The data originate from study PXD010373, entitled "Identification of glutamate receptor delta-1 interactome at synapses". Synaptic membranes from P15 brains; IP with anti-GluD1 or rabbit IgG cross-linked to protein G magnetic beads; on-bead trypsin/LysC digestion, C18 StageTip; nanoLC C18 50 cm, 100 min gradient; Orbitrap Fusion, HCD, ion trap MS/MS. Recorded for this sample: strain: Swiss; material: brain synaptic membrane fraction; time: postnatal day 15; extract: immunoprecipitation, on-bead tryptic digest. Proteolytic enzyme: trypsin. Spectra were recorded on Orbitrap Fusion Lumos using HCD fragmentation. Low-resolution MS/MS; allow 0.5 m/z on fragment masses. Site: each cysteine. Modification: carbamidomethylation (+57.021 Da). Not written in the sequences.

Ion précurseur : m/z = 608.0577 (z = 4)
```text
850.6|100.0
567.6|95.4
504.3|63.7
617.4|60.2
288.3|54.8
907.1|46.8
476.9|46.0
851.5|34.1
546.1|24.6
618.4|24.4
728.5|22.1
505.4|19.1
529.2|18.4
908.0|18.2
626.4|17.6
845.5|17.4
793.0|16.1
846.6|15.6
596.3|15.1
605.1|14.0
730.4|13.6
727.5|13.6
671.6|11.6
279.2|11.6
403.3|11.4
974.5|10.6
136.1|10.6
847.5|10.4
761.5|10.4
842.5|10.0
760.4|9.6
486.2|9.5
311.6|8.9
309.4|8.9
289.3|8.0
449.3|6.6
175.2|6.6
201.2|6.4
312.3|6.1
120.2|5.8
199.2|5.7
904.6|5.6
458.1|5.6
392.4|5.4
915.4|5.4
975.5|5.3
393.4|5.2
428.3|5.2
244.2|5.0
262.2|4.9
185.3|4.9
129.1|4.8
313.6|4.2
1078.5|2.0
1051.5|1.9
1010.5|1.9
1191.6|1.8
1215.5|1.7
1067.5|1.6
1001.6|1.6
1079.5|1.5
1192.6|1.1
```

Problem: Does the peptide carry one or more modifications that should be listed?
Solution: None to report.

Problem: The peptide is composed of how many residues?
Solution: Length: 21 residues.

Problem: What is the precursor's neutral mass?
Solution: By the relation M = (m/z − 1.00728) × 4, M is 2428.202 Da.

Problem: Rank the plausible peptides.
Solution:
1. DNRHVYEGKDGAIEDIITDLR: 0.99

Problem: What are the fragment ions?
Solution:
immonium Y	136.1
y1	175.2
b4 2+	262.2
y2	288.3
y5 2+	309.4
b5 2+	311.6
y3	403.3
y4	504.3
y4 isotope	505.4
b14 3+	529.2
b15 3+	567.6
b16 3+	605.1
y5	617.4
y5 isotope	618.4
b13 2+	728.5
b14 2+	793.0
y7	845.5
b15 2+	850.6
y16 2+	904.6
b16 2+	907.1
y8	974.5
y8 isotope	975.5

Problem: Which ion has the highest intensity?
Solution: mz=850.6; ion=b15 2+; description=the first 15 residues (DNRHVYEGKDGAIED), charge 2+

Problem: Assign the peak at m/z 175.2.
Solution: The peak at m/z 175.2 is the ion y1, which here means the last residue (R), charge 1+.